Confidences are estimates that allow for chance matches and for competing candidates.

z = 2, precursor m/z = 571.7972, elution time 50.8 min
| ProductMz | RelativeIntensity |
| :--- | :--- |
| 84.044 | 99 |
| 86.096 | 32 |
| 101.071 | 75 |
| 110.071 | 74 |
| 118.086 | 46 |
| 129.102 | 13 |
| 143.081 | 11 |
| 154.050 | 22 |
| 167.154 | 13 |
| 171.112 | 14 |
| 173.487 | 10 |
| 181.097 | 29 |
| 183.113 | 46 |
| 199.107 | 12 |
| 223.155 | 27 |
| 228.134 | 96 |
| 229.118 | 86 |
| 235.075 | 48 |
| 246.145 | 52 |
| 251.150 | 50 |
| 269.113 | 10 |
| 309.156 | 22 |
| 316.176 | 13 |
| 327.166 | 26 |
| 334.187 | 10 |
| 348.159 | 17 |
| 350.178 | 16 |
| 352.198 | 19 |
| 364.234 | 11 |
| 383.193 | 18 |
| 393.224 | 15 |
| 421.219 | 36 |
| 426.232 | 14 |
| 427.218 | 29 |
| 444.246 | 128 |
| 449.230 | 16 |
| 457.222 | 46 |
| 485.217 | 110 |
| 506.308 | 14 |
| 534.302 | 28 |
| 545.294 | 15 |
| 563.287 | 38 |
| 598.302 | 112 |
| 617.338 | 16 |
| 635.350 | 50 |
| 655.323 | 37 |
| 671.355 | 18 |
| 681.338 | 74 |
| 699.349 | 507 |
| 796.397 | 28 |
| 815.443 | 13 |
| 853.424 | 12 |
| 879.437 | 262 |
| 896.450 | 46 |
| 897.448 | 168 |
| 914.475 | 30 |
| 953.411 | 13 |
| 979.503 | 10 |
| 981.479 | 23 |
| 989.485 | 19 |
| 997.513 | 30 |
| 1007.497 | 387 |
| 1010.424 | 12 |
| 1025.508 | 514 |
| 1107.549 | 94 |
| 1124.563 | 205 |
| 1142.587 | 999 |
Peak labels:
  84.044 immonium Q-NH3
  86.096 immonium L/I
  101.071 immonium Q
  110.071 immonium H
  118.086 y1
  171.112 int TP-CO
  181.097 int TP-H2O
  199.107 int TP
  223.155 int IH-CO
  228.134 y2-H2O
  229.118 y2-NH3
  235.075 b2
  246.145 y2
  251.150 int IH
  309.156 int PTQ-H2O
  327.166 int PTQ
  334.187 int HLT-H2O
  348.159 b3
  350.178 b6^2+
  352.198 int HLT
  364.234 int IHL
  421.219 b4-CH4SO
  426.232 y4-H2O
  427.218 y4-NH3
  444.246 y4
  449.230 b8^2+
  457.222 a4
  485.217 b4
  534.302 b5-CH4SO
  545.294 y5
  563.287 parent-NH3^2+
  598.302 b5
  635.350 b6-CH4SO
  671.355 a6
  681.338 b6-H2O
  699.349 b6
  796.397 b7
  879.437 b8-H2O
  897.448 b8
  997.513 a9
  1007.497 b9-H2O
  1025.508 b9
  1142.587 parent
Top hit: SM[Oxidation]IHLTPTQV - 99%
Explained intensity: 86%; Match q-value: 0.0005; Precursor neutral mass: 1141.580 Da

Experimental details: Sampled organism(s): Homo sapiens. Experimental condition: run type: fraction series; strain: SK-N-MC expressing HLA-A*02:01; material: cells; health: Ewing sarcoma; treatment: untreated; extract: HLA class I peptides (bb7.2 immunoprecipitation); fraction: 1. Enzyme: none (no digestion step). The data come from Orbitrap Fusion.